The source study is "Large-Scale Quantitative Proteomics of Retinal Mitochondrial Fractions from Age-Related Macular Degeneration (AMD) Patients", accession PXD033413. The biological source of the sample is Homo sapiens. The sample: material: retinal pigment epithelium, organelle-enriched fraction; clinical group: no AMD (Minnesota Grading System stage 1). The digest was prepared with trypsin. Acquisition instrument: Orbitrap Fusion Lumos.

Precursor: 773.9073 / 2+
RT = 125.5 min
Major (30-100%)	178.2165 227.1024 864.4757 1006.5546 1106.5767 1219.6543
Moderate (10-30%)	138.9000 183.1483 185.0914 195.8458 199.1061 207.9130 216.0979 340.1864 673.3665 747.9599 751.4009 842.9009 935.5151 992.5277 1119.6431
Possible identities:
1. SNPELAAIFESIQK - possible, 60%
2. SNPELAALFESIQK - unlikely, 30%
I/L variants: identical fragment masses.
Measured neutral mass: 1545.800 Da
Peaks accounted for, assuming the first:
int(PEL)	340.1864
y12(2+)	673.3665
y6	751.4009
y7	864.4757
y8	935.5151
y9	1006.5546
y10	1119.6431